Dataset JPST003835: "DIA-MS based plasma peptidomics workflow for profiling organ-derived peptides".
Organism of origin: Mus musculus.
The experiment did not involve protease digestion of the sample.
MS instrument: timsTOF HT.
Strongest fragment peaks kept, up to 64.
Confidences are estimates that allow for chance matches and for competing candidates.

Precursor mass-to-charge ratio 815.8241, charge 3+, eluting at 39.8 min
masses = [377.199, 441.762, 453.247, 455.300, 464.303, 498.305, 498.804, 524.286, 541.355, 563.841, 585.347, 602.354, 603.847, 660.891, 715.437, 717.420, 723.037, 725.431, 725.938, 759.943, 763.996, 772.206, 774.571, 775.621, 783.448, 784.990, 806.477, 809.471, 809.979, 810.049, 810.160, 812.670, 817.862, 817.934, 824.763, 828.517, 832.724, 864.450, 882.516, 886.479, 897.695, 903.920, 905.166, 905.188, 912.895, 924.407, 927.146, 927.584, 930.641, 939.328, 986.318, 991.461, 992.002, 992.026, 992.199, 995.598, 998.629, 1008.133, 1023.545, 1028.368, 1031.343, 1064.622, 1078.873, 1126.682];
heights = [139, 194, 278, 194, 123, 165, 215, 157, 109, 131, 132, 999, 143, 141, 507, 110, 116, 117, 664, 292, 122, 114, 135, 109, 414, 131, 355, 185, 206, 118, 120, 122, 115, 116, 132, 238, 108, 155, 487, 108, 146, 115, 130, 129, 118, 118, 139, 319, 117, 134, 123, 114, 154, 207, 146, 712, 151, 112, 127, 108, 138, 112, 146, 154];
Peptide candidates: {"RVTIAQGGVLPNIQAVLLPKKTE": "almost certain"}
Modifications: none
Formula: C110H193N31O31
Calculated mass: 2444.4479 Da
Intensity explained: 58%
Precursor neutral mass: 2444.450 Da
Residues the ladder does not order: R1-A5, Q6-G8, P11-N12, P19-K20, K21-E23
Peak assignments:
377.199	y3
441.762	b9^2+
453.247	internal-PNIQ
455.300	y8-18^2+
464.303	y8^2+
498.305	b10^2+
524.286	internal-PNIQA
541.355	b5
563.841	y10^2+
602.354	y5
603.847	b12^2+
715.437	y6
717.420	y13-17^2+
725.938	y13^2+
759.943	b15^2+
783.448	b8
809.471	b16^2+
809.979	b16^2+ 13C
810.160	precursor-17^3+
828.517	y7
882.516	b9
927.584	y8
995.598	b10
998.629	y9
1126.682	y10